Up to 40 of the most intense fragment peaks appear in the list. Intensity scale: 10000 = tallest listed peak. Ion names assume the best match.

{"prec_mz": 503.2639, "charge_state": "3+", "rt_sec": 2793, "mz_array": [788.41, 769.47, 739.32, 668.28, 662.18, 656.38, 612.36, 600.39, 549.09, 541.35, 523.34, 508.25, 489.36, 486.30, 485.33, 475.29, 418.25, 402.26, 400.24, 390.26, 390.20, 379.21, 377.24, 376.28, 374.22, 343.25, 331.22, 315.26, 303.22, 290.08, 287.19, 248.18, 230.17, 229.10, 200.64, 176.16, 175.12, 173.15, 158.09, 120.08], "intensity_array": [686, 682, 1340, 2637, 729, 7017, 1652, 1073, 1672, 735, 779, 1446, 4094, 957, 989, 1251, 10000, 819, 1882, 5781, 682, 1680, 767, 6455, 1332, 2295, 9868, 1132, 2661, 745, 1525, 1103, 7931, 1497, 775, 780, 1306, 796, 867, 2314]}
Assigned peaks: y1 +R 175.12; y3 +FG 379.21; y4 +E 508.25; y5 +C[Carbamidomethyl] 668.28; y6 +A 739.32; b1 +[TMT6plex]-T 331.22; b3 +PL 541.35; b4 +D 656.38; b5 +L 769.47; y1-NH3 158.09; b3-H2O 523.34; a1 303.22; immonium F 120.08; cleaved tag 230.17
Interpretation: [TMT6plex]-TPLDLAC[Carbamidomethyl]EFGR
How sure: 0.99
Modified residues: a TMT 6/10/11-plex tag on the N-terminus and carbamidomethylation on C7 | Calculated monoisotopic mass: 1506.7704 Da | Error: -0.3 ppm | Intensity explained: 44% | Measured neutral mass: 1506.770 Da | Residues the ladder does not order: P2-L3, F9-G10

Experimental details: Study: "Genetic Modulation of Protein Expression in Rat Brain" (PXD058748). Taxon: Rattus norvegicus. Sample details: material: whole brain. Digested with trypsin. Instrument: Orbitrap Fusion (fragmentation by HCD).